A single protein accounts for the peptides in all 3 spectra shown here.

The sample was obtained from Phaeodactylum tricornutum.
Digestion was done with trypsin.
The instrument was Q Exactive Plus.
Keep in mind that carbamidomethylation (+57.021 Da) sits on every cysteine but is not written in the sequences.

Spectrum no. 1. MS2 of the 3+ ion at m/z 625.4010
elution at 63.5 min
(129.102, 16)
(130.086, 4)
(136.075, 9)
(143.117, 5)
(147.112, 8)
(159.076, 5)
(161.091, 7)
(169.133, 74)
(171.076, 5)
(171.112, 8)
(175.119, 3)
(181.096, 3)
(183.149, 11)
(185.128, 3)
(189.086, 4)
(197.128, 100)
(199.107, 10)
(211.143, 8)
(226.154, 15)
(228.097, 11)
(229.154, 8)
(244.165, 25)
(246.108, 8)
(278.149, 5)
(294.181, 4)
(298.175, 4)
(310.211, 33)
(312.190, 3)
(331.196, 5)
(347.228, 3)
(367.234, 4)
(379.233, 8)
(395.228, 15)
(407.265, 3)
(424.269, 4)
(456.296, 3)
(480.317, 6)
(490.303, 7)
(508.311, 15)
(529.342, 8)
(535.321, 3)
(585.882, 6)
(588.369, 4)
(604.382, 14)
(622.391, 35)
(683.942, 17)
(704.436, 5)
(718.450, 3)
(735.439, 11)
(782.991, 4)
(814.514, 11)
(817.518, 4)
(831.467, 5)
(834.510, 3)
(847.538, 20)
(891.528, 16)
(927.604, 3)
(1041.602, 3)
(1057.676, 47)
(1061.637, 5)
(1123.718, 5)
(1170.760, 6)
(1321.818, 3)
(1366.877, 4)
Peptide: PVLPTPVLPLPKPPALPK
Confidence in the match: secure
Fragment ions:
(129.102, 16) "y1-18"
(130.086, 4) "y1-17"
(136.075, 9) "unknown"
(143.117, 5) "unknown"
(147.112, 8) "y1"
(159.076, 5) "unknown"
(161.091, 7) "unknown"
(169.133, 74) "a2"
(171.076, 5) "unknown"
(171.112, 8) "int PT-28"
(175.119, 3) "unknown"
(181.096, 3) "int PT-18"
(183.149, 11) "int LP-28"
(185.128, 3) "int AL"
(189.086, 4) "unknown"
(197.128, 100) "b2"
(199.107, 10) "int PT"
(211.143, 8) "int LP"
(226.154, 15) "y2-18"
(228.097, 11) "unknown"
(229.154, 8) "unknown"
(244.165, 25) "y2"
(246.108, 8) "unknown"
(278.149, 5) "unknown"
(294.181, 4) "int LPT-18"
(298.175, 4) "int TPV"
(310.211, 33) "b3"
(312.190, 3) "int LPT"
(331.196, 5) "unknown"
(347.228, 3) "unknown"
(367.234, 4) "y7-17^2+"
(379.233, 8) "int PPAL"
(395.228, 15) "int PTPV"
(407.265, 3) "b4"
(424.269, 4) "y8^2+"
(456.296, 3) "unknown"
(480.317, 6) "a5"
(490.303, 7) "b5-18"
(508.311, 15) "b5"
(529.342, 8) "y10^2+"
(535.321, 3) "unknown"
(585.882, 6) "y11^2+"
(588.369, 4) "unknown"
(604.382, 14) "int PKPPAL"
(622.391, 35) "y6"
(683.942, 17) "y13^2+"
(704.436, 5) "b7"
(718.450, 3) "unknown"
(735.439, 11) "unknown"
(782.991, 4) "y15^2+"
(814.514, 11) "unknown"
(817.518, 4) "b8"
(831.467, 5) "unknown"
(834.510, 3) "unknown"
(847.538, 20) "y8"
(891.528, 16) "unknown"
(927.604, 3) "unknown"
(1041.602, 3) "unknown"
(1057.676, 47) "y10"
(1061.637, 5) "unknown"
(1123.718, 5) "unknown"
(1170.760, 6) "y11"
(1321.818, 3) "unknown"
(1366.877, 4) "y13"

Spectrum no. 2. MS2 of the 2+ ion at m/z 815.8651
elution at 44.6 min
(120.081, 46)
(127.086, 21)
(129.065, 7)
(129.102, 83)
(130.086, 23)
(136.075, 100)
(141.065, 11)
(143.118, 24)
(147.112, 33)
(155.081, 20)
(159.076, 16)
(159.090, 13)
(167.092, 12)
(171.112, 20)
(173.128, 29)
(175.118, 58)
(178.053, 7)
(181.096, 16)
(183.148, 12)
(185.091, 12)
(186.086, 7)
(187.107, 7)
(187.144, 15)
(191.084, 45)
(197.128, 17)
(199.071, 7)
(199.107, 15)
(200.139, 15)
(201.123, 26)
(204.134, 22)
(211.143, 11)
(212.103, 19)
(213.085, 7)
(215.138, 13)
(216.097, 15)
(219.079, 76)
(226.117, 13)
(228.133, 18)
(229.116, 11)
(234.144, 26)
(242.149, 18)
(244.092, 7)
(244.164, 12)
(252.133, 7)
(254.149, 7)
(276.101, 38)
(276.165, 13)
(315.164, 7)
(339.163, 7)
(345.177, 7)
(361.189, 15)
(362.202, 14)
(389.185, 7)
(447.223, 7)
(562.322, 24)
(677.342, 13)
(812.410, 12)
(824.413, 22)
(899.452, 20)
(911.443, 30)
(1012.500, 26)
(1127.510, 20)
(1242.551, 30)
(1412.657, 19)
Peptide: M[Oxidation]AGLDDTSFDSLQSK
Confidence in the match: secure
Fragment ions:
(120.081, 46) "immonium F"
(127.086, 21) "unknown"
(129.065, 7) "unknown"
(129.102, 83) "y1-18"
(130.086, 23) "y1-17"
(136.075, 100) "unknown"
(141.065, 11) "unknown"
(143.118, 24) "unknown"
(147.112, 33) "y1"
(155.081, 20) "b2-64"
(159.076, 16) "unknown"
(159.090, 13) "unknown"
(167.092, 12) "unknown"
(171.112, 20) "unknown"
(173.128, 29) "unknown"
(175.118, 58) "unknown"
(178.053, 7) "unknown"
(181.096, 16) "unknown"
(183.148, 12) "unknown"
(185.091, 12) "unknown"
(186.086, 7) "unknown"
(187.107, 7) "unknown"
(187.144, 15) "unknown"
(191.084, 45) "a2"
(197.128, 17) "unknown"
(199.071, 7) "unknown"
(199.107, 15) "unknown"
(200.139, 15) "unknown"
(201.123, 26) "unknown"
(204.134, 22) "unknown"
(211.143, 11) "unknown"
(212.103, 19) "b3-64"
(213.085, 7) "unknown"
(215.138, 13) "unknown"
(216.097, 15) "unknown"
(219.079, 76) "b2"
(226.117, 13) "unknown"
(228.133, 18) "unknown"
(229.116, 11) "unknown"
(234.144, 26) "y2"
(242.149, 18) "int AGL"
(244.092, 7) "unknown"
(244.164, 12) "unknown"
(252.133, 7) "unknown"
(254.149, 7) "unknown"
(276.101, 38) "b3"
(276.165, 13) "unknown"
(315.164, 7) "unknown"
(339.163, 7) "unknown"
(345.177, 7) "y3-17"
(361.189, 15) "a4"
(362.202, 14) "y3"
(389.185, 7) "b4"
(447.223, 7) "y8-18^2+"
(562.322, 24) "y5"
(677.342, 13) "y6"
(812.410, 12) "unknown"
(824.413, 22) "y7"
(899.452, 20) "unknown"
(911.443, 30) "y8"
(1012.500, 26) "y9"
(1127.510, 20) "y10"
(1242.551, 30) "y11"
(1412.657, 19) "y13"

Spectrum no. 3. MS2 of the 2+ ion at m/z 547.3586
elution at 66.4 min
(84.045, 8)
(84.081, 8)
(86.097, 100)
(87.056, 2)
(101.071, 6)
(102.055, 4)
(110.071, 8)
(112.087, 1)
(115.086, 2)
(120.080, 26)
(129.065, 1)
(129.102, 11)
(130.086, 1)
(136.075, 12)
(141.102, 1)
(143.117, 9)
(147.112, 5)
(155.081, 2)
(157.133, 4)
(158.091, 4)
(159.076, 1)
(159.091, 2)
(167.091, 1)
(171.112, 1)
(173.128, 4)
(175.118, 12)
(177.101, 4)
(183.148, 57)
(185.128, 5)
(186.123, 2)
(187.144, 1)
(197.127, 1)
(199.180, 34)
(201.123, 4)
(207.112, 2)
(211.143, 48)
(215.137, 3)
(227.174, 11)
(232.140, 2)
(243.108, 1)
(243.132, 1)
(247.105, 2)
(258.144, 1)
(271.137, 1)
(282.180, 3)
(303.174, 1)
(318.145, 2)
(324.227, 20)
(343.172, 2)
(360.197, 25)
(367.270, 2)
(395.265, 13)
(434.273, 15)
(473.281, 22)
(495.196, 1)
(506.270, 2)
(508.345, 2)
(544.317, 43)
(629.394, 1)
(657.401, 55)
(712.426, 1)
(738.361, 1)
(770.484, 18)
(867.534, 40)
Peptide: LLPLLALGAGR
Confidence in the match: secure
Fragment ions:
(84.045, 8) "unknown"
(84.081, 8) "unknown"
(86.097, 100) "immonium L/I"
(87.056, 2) "unknown"
(101.071, 6) "int GA-28"
(102.055, 4) "unknown"
(110.071, 8) "unknown"
(112.087, 1) "immonium R-17"
(115.086, 2) "unknown"
(120.080, 26) "unknown"
(129.065, 1) "int GA"
(129.102, 11) "unknown"
(130.086, 1) "unknown"
(136.075, 12) "unknown"
(141.102, 1) "unknown"
(143.117, 9) "int LG-28"
(147.112, 5) "unknown"
(155.081, 2) "unknown"
(157.133, 4) "int LA-28"
(158.091, 4) "y1-17"
(159.076, 1) "unknown"
(159.091, 2) "unknown"
(167.091, 1) "unknown"
(171.112, 1) "int LG"
(173.128, 4) "unknown"
(175.118, 12) "y1"
(177.101, 4) "unknown"
(183.148, 57) "int LP-28"
(185.128, 5) "int LA"
(186.123, 2) "unknown"
(187.144, 1) "unknown"
(197.127, 1) "unknown"
(199.180, 34) "a2"
(201.123, 4) "unknown"
(207.112, 2) "unknown"
(211.143, 48) "int LP"
(215.137, 3) "unknown"
(227.174, 11) "b2"
(232.140, 2) "y2"
(243.108, 1) "unknown"
(243.132, 1) "unknown"
(247.105, 2) "unknown"
(258.144, 1) "unknown"
(271.137, 1) "unknown"
(282.180, 3) "unknown"
(303.174, 1) "y3"
(318.145, 2) "unknown"
(324.227, 20) "b3"
(343.172, 2) "y4-17"
(360.197, 25) "y4"
(367.270, 2) "unknown"
(395.265, 13) "int PLLA"
(434.273, 15) "y9^2+"
(473.281, 22) "y5"
(495.196, 1) "unknown"
(506.270, 2) "unknown"
(508.345, 2) "int PLLAL"
(544.317, 43) "y6"
(629.394, 1) "unknown"
(657.401, 55) "y7"
(712.426, 1) "unknown"
(738.361, 1) "unknown"
(770.484, 18) "y8"
(867.534, 40) "y9"

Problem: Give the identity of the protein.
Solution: Uncharacterized protein (PTTT1_LOCUS9473, A0A8J9SXT2).

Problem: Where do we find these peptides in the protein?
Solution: MAGLDDTSFDSLQSK (89-103), PVLPTPVLPLPKPPALPK (152-169), LLPLLALGAGR (198-208).

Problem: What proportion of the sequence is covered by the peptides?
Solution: 18% (44 of 250 residues).